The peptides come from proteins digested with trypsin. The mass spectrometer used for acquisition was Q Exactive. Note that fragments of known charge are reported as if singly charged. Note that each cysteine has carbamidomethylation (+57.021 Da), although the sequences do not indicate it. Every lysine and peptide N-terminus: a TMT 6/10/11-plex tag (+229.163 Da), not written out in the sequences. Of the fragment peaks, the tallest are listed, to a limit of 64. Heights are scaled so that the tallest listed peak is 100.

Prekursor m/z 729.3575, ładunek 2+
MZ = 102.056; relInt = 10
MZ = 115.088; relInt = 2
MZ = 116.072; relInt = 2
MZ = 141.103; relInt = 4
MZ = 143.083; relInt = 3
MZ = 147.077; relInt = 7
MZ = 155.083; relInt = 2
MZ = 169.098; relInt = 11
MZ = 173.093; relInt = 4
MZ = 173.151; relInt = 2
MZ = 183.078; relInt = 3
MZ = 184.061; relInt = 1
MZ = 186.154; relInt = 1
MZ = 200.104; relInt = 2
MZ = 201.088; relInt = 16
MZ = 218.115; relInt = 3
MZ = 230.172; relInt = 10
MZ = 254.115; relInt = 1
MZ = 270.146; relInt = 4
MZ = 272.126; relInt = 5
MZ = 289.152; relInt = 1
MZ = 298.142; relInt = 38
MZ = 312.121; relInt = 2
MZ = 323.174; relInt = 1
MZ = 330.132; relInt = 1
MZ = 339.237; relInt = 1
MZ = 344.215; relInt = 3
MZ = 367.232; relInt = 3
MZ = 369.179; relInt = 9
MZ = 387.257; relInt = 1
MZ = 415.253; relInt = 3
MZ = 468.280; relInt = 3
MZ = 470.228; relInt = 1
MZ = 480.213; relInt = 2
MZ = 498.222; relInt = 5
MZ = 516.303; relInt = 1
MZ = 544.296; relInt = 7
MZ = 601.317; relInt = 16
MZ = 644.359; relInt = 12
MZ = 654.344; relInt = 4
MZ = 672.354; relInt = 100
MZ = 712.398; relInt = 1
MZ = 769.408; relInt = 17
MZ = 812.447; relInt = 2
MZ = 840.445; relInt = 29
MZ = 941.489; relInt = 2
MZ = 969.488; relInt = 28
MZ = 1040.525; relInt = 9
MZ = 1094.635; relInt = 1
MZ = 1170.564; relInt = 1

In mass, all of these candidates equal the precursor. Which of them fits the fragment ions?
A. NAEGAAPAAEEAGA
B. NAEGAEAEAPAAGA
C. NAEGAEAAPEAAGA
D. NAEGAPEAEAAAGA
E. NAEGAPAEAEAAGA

Result: E, NAEGAPAEAEAAGA. How many b and y ions match? 8 for A, 8 for B, 9 for C, 10 for D and 12 for E.

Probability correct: 0.99
Annotated peaks: E immonium (102.056), int(AA-CO) (115.088), int(AP-CO) (141.103), int(AA) (143.083), y2+ (147.077), int(AP) (169.098), int(AE-CO) (173.093), int(AE-H2O) (183.078), y3-H2O+ (200.104), int(AE) (201.088), y3+ (218.115), whole tag (230.172), int(AEA-H2O) (254.115), int(AEA) (272.126), y4+ (289.152), int(PAE) (298.142), int(EAE-H2O) (312.121), int(EAE) (330.132), b1+ (344.215), int(APAE) (369.179), a2+ (387.257), b2+ (415.253), int(PAEAE) (498.222), a3+ (516.303), b3+ (544.296), b4+ (601.317), a5+ (644.359), b5-H2O+ (654.344), b5+ (672.354), b6+ (769.408), a7+ (812.447), b7+ (840.445), a8+ (941.489), b8+ (969.488), b9+ (1040.525)